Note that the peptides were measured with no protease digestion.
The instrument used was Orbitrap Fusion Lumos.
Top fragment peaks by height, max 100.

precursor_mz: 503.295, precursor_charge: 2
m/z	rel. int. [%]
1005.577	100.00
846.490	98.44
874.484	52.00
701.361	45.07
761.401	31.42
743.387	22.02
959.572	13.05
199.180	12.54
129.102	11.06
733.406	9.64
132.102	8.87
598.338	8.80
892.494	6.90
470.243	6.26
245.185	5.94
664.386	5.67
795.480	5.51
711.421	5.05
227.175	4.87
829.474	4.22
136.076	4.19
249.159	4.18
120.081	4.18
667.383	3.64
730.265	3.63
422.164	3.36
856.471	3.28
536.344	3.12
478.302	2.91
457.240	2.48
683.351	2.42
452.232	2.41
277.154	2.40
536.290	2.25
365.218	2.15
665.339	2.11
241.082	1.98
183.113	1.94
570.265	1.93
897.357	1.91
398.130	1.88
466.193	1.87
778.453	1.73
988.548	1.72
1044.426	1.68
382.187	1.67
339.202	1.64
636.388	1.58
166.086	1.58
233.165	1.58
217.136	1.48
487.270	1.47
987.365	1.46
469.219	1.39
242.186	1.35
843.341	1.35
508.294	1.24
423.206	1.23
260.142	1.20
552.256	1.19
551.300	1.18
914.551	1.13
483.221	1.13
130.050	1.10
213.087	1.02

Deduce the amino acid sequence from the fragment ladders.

The precursor sits at m/z 503.295 with charge 2+, so the neutral mass is 1004.575 Da.

y series, read from the C-terminus, beginning at water plus a proton (19.018):
y1 132.102: +113.084 = L/I
y2 245.185: +113.083 = L/I
y4 536.344: +291.159 = possibly K + Y (order not shown)
y5 667.383: +131.039 = M
y6 795.480: +128.097 = K
Between the last y ion and the whole peptide (MH+): 210.10 = an open gap

b series read N-terminus first; origin at a proton (1.007):
b ion 339.202: +338.195 = an open gap
b ion 470.243: +131.041 = M
b ion 598.338: +128.095 = K
b ion 761.401: +163.063 = Y
b ion 874.484: +113.083 = L/I
Delta (MH+ - H2O - last b): 113.09 = L/I

So far the sequence reads [210.10]KMKYLL, with masses in place of the unread parts. Leu and Ile weigh the same, so both are written L.

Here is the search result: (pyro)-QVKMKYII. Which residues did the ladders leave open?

210.10 = (pyro)-QV (calculated 210.100)
Calculated mass 1004.573 Da; observed 1004.575 Da.

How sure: 0.99
Assigned peaks: 132.102 y1+, 136.076 imm(Y), 183.113 a2+, 227.175 y2-H2O+, 245.185 y2+, 339.202 b3+, 423.206 int(MKY), 452.232 b4-H2O+, 470.243 b4+, 536.290 int(MKYI), 536.344 y4+, 551.300 int(KMKY), 598.338 b5+, 667.383 y5+, 733.406 a6+, 743.387 b6-H2O+, 761.401 b6+, 778.453 y6-NH3+, 795.480 y6+, 846.490 a7+, 856.471 b7-H2O+, 874.484 b7+, 1005.577 prec+